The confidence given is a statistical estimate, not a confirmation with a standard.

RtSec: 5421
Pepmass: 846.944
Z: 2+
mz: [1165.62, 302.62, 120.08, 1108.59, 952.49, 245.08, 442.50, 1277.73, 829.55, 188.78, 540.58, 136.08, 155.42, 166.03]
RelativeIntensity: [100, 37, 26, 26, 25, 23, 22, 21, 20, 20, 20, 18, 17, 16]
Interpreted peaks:
ion	m/z
y7	952.49
y9	1108.59
y10	1165.62
b2	245.08
immonium F	120.08
Best match: EDIGIGGVMSLLWFR (prob. 0.90)
Formula: C78H121N19O21S | Explained intensity: 51% | Bond coverage: 4 of 14 | From protein: ATP citrate synthase (ASPBRDRAFT_113236, A0A1L9V0Q9) | Position in protein: 410-424 | Species: Aspergillus brasiliensis | Neutral mass: 1691.873 Da | Order not shown by the fragments: E1-D2, I3-I5, G7-V8, M9-R15

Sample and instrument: Species of origin: Aspergillus brasiliensis CBS 101740. Recorded for this sample: strain: CBS 101740; material: conidia; treatment: pulsed light; dose: 1.24 J/cm2. The enzyme used for digestion was trypsin. Spectra from Q Exactive HF.